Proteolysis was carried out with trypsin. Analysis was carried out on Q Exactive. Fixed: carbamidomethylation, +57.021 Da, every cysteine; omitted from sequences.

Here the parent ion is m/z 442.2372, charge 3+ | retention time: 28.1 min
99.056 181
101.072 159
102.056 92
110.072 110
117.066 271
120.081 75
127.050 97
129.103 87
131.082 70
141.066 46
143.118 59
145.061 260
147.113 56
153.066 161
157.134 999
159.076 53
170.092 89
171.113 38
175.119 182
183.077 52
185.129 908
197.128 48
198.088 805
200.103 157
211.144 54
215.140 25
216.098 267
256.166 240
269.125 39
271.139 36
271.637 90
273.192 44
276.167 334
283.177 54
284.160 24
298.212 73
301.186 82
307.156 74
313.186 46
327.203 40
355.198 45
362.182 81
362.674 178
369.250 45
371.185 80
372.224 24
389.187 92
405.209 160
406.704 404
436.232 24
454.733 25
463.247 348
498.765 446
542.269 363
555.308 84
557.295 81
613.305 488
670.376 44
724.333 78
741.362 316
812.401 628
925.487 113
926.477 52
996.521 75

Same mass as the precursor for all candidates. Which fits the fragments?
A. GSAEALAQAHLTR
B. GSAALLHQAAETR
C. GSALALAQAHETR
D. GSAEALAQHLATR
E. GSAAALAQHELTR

C, GSALALAQAHETR. Matching the b and y ions to the spectrum gives 5 for A, 10 for B, 18 for C, 5 for D and 5 for E.

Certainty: 0.99
Fragment assignments: y1+ 175.119; y2+ 276.167; y3+ 405.209; y4+ 542.269; y4++ 271.637; y5+ 613.305; y5++ 307.156; y6+ 741.362; y6++ 371.185; y7+ 812.401; y7++ 406.704; y8+ 925.487; y8++ 463.247; y9+ 996.521; y9++ 498.765; y10++ 555.308; b2+ 145.061; b3+ 216.098; y6-NH3+ 724.333; y6-H2O++ 362.182; y6-NH3++ 362.674; y8-NH3++ 454.733; b2-H2O+ 127.050; b3-H2O+ 198.088; a2+ 117.066; prec-H2O+++ 436.232; SA-CO internal 131.082; SA-H2O internal 141.066; AL-CO internal 157.134; SA internal 159.076; AL internal 185.129; AQ internal 200.103; ALA internal 256.166; AQA internal 271.139; LAL internal 298.212; LAQ internal 313.186; ALAL internal 369.250; imm Q 101.072; imm E 102.056; imm H 110.072